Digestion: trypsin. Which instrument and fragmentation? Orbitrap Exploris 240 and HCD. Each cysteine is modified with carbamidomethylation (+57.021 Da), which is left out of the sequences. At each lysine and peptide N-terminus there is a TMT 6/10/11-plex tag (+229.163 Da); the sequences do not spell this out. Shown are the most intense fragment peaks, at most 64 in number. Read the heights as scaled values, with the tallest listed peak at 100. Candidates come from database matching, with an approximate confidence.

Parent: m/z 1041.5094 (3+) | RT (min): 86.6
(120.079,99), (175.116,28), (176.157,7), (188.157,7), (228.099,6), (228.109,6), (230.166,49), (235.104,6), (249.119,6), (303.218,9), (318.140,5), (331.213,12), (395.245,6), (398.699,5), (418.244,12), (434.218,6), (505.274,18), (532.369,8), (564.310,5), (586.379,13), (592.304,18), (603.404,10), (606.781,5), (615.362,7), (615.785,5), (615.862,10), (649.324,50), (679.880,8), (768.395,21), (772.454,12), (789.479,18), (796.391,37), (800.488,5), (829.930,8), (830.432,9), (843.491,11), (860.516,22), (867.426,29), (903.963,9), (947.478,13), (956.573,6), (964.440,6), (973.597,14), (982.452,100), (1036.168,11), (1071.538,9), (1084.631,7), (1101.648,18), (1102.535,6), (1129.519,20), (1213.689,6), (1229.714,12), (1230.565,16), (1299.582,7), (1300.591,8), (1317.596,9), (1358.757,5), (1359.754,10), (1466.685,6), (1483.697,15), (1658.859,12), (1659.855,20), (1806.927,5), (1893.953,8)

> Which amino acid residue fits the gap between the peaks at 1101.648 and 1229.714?
The residue mass of glutamine (Q) is 128.059, which matches the gap of 128.066.

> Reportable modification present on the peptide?
Nope.

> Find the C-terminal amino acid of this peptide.
Arginine (R).

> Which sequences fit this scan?
TSSSGFADFTSFGNEEQQLAWAKR - very strong, 99%

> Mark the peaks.
m/z 982.452: b8
m/z 120.079: Imm-F
m/z 649.324: b5
m/z 230.166: cleaved tag
m/z 796.391: b6
m/z 867.426: b7
m/z 175.116: y1
m/z 860.516: y5
m/z 768.395: a6
m/z 1129.519: b9
m/z 1659.855: y12 isotope
m/z 505.274: b3
m/z 789.479: y4
m/z 1101.648: y7
m/z 592.304: b4
m/z 1230.565: b10
m/z 973.597: y6
m/z 586.379: y3-NH3
m/z 1229.714: y8
m/z 331.213: b1
m/z 418.244: b2
m/z 772.454: y4-NH3
m/z 1658.859: y12
m/z 843.491: y5-NH3
m/z 603.404: y3
m/z 830.432: y12++ isotope
m/z 303.218: a1
m/z 1317.596: b11
m/z 532.369: y2
m/z 1300.591: b11-H2O isotope
m/z 829.930: y12++
m/z 679.880: y9++
m/z 1299.582: b11-H2O
m/z 1084.631: y7-NH3
m/z 615.362: y8++
m/z 964.440: b8-H2O
m/z 956.573: y6-NH3
m/z 235.104: internal-SF
m/z 249.119: internal-FT
m/z 395.245: y4++
m/z 1358.757: y9
m/z 564.310: a4

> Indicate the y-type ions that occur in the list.
y1, y2, y3, y4, y5, y6, y7, y8, y9 and y12.

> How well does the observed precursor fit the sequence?
The expected m/z is 1041.5243, making the error -14.3 ppm.